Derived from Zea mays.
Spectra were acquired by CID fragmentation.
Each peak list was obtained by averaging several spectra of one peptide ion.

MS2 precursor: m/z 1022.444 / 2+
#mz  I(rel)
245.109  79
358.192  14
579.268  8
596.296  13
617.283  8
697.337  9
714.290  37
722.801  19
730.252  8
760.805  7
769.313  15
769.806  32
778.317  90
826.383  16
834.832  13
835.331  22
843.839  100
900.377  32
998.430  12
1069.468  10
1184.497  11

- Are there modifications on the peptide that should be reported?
  Modifications to report: none.

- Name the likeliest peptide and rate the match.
  QPQIETEGDADNEQMIPE
Conf.: confident

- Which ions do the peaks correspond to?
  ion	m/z
y2	245.109
y3	358.192
b5-NH3	579.268
b5	596.296
y5	617.283
b6	697.337
b7	826.383
b9	998.430
b10	1069.468
b11	1184.497

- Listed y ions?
  y2, y3 and y5.

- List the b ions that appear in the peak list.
  b5, b6, b7, b9, b10 and b11.